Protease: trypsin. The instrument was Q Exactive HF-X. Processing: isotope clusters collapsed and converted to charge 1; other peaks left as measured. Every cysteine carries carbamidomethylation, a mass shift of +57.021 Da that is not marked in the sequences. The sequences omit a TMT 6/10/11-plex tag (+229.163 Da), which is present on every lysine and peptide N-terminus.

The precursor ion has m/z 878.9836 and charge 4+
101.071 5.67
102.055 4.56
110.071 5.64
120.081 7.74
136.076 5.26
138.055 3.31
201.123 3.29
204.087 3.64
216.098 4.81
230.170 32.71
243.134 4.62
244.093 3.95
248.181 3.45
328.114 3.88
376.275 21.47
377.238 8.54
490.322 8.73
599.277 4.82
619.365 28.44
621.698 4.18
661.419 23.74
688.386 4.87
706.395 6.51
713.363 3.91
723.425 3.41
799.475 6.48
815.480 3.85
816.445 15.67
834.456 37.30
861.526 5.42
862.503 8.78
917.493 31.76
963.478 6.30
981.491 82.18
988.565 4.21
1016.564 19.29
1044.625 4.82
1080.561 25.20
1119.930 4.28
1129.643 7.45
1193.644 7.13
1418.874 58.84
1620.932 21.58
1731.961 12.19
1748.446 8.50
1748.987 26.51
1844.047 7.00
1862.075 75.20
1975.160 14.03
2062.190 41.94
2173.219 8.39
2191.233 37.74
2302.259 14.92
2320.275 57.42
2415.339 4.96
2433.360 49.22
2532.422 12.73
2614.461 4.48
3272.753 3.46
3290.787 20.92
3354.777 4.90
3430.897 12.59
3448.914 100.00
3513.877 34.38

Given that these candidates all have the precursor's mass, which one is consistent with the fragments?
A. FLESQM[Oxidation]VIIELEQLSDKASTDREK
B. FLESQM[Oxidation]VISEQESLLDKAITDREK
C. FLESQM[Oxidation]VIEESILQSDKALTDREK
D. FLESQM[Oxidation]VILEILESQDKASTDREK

C.

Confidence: 0.99
Peak assignments: {"101.071": "Q immonium", "102.055": "E immonium", "120.081": "F immonium", "201.123": "internal SI", "216.098": "internal SQ", "230.170": "cleaved tag", "243.134": "internal LE", "376.275": "y1", "377.238": "b1", "490.322": "b2", "619.365": "b3", "661.419": "y3", "688.386": "b4-H2O", "706.395": "b4", "816.445": "b5-H2O", "834.456": "b5", "917.493": "b6-CH4SO", "963.478": "b6-H2O", "981.491": "b6", "1016.564": "b7-CH4SO", "1080.561": "b7", "1129.643": "b8-CH4SO", "1193.644": "b8", "1418.874": "y8", "1620.932": "y10", "1731.961": "y11-NH3", "1748.987": "y11", "1862.075": "y12", "1975.160": "y13", "2062.190": "y14", "2173.219": "y15-H2O", "2191.233": "y15", "2302.259": "y16-H2O", "2320.275": "y16", "2415.339": "y17-H2O", "2433.360": "y17", "2532.422": "y18"}